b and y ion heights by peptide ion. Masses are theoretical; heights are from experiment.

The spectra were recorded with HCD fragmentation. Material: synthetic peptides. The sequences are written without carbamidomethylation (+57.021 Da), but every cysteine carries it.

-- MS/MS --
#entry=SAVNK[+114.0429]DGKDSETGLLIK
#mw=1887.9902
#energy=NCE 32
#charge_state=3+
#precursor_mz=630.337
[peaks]
147.113 41 "y1"
159.076 66 "b2"
258.145 16 "b3"
260.197 32 "y2"
372.188 4 "b4"
373.281 19 "y3"
543.386 13 "y5"
580.830 22 "y11++"
614.326 7 "b5"
623.289 5 "b11++"
638.343 23 "y12++"
644.434 36 "y6"
759.412 35 "y13++"
773.477 11 "y7"
816.434 100 "y14++"
860.509 26 "y8"
865.968 61 "y15++"
901.486 11 "y16++"
975.536 38 "y9"
1160.652 18 "y11"
1275.679 22 "y12"

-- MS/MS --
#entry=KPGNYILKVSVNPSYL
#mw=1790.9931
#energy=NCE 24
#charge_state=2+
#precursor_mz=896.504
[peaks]
132.102 2 "y1"
226.155 17 "b2"
283.176 2 "b3"
295.165 17 "y2"
397.219 3 "b4"
479.250 100 "y4"
560.283 4 "b5"
593.293 22 "y5"
657.382 18 "b12++"
673.367 15 "b6"
705.909 17 "b13++"
749.425 43 "b14++"
779.393 8 "y7"
786.451 23 "b7"
830.956 92 "b15++"
832.456 15 "y15++"
914.546 13 "b8"
1006.557 10 "y9"
1013.614 21 "b9"
1100.646 6 "b10"
1119.641 8 "y10"
1199.715 21 "b11"
1232.725 4 "y11"
1313.758 66 "b12"

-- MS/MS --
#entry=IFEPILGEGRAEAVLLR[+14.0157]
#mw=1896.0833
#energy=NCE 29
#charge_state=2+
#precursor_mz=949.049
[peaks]
189.135 35 "y1"
261.160 8 "b2"
390.202 8 "b3"
487.255 3 "b4"
499.809 17 "y9++"
585.408 10 "y5"
600.339 3 "b5"
649.383 2 "y12++"
713.423 4 "b6"
714.451 3 "y6"
741.901 4 "b14++"
754.451 100 "y14++"
785.488 4 "y7"
798.443 4 "b15++"
818.973 4 "y15++"
892.507 4 "y16++"
998.611 4 "y9"
1184.675 3 "y11"
1312.690 7 "b12"
1383.727 2 "b13"
1482.795 3 "b14"
1708.963 10 "b16"